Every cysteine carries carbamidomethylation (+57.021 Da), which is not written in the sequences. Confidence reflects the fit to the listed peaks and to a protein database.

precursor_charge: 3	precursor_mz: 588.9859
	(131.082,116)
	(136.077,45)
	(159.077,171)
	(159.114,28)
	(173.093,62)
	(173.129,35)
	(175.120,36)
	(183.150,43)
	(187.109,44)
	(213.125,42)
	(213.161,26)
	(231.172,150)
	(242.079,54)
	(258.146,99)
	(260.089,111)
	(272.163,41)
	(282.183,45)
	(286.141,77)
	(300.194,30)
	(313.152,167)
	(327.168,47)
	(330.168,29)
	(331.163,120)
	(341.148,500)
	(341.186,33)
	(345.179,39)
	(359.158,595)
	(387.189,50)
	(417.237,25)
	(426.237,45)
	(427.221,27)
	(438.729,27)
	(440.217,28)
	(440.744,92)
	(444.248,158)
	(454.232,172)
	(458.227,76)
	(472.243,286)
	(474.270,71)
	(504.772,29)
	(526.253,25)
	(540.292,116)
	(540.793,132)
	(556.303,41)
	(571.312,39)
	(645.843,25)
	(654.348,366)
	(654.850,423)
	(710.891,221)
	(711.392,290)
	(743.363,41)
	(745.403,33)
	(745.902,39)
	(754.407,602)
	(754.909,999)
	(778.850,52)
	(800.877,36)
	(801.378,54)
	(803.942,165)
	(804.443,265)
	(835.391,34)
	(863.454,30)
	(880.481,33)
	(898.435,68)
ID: SAVSLEVAQPGPSNRPR, probability 0.99
Share of listed intensity explained: 56%; Protein: Basement membrane-specific heparan sulfate proteoglycan core protein (HSPG2, P98160); Position in protein: 1507-1523; Organism: Homo sapiens; Observed mass: 1763.936 Da
Peaks accounted for:
131.082 a2
159.077 b2
175.120 y1
258.146 b3
282.183 internal VSL-H2O
300.194 internal VSL
327.168 b4-H2O
330.168 internal SLE
345.179 b4
440.744 y8++
504.772 y9++
540.292 y10++
540.793 y10++ isotope
654.348 y12++
654.850 y12++ isotope
710.891 y13++
711.392 y13++ isotope
745.403 y14-H2O++
745.902 y14-H2O++ isotope
754.407 y14++
754.909 y14++ isotope
803.942 y15++
804.443 y15++ isotope
863.454 y8-NH3
880.481 y8

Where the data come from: This sample is of Homo sapiens origin. The sample: clinical group: histologically normal; time: adult; material: liver; extract: basic reversed-phase peptide fractionation; method: basic reversed-phase fractionation, LTQ Orbitrap Velos; fraction: 02. Fragmentation method: HCD.